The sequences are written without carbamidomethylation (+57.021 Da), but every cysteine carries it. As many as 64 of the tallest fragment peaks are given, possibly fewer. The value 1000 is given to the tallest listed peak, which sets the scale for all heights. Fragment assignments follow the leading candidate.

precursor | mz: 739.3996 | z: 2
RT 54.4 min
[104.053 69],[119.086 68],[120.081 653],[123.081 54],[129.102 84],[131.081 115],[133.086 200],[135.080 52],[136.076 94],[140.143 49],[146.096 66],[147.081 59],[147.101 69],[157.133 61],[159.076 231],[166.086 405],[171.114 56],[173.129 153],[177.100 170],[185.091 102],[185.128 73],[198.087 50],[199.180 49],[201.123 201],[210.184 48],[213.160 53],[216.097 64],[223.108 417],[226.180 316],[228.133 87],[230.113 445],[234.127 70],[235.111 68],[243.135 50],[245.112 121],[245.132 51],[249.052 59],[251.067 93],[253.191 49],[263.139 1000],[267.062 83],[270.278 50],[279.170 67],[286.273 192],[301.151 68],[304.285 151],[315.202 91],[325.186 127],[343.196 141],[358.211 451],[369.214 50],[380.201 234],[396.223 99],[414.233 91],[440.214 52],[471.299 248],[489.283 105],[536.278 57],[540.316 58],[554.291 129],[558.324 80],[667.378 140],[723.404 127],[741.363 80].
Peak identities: 120.081 is imm. F | 230.113 is b3 | 223.108 is y2 | 166.086 is y1 | 159.076 is b2 | 343.196 is b4 | 667.378 is b8-H2O | 554.291 is b7-H2O | 325.186 is b4-H2O | 131.081 is a2 | 396.223 is b5-H2O | 414.233 is b5 | 315.202 is a4 | 216.097 is int. GAS | 198.087 is int. GAS-H2O
Shortlist:
#1 SAALAGTIIEGASLGF: 90%
Mods: none
Calculated mass: 1476.7824 Da
Intensity explained: 35%
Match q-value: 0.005
Peptide ends: one end was not made by the enzyme

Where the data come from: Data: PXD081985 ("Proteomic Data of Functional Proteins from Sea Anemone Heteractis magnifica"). Recorded for this sample: organism: Heteractis magnifica; material: tentacle tissue. The proteins were cleaved with trypsin. Tandem mass spectra were obtained on Q Exactive by means of HCD fragmentation.